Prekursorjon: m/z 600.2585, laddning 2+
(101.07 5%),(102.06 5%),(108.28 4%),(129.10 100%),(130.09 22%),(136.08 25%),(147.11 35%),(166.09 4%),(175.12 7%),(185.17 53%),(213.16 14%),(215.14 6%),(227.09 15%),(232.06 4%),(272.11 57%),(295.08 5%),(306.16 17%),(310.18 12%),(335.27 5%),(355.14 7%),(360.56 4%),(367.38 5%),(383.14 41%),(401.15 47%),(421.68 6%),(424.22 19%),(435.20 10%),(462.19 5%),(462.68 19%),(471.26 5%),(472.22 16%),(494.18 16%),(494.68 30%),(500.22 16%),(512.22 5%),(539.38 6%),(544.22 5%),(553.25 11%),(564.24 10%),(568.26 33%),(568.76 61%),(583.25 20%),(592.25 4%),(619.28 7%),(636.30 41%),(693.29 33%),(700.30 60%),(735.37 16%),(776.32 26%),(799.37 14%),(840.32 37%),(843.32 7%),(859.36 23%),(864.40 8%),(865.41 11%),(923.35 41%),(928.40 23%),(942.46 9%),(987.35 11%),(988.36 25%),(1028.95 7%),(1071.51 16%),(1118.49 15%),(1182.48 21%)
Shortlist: {"LVM[Oxidation]M[Oxidation]EEEMR": 0.99}
PTMs: oxidation on M3 and oxidation on M4 | Precursor mass error: -0.6 ppm | Bond coverage: 7 of 8 | Protein: GH13165p (Rsph4a, Q9W1D3) | Protein's organism: Drosophila melanogaster | Order not fixed by the main ion series: L1-V2
Matched peaks:
| m/z | ion |
|---|---|
| 175.12 | y1 |
| 306.16 | y2 |
| 435.20 | y3 |
| 564.24 | y4 |
| 693.29 | y5 |
| 840.32 | y6 |
| 987.35 | y7 |
| 494.18 | y7++ |
| 213.16 | b2 |
| 776.32 | y6-CH4SO |
| 923.35 | y7-CH4SO |
| 462.19 | y7-CH4SO++ |
| 185.17 | a2 |
| 568.26 | precursor-CH4SO++ |
| 102.06 | imm E |

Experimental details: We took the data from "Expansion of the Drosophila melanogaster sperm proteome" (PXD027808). Taxonomy: Drosophila melanogaster. Conditions of this sample: strain: w1118; material: sperm from seminal vesicles; time: 7 days old; medium: cornmeal medium. The peptides come from proteins digested with trypsin. The experiment used Q Exactive as its mass spectrometer.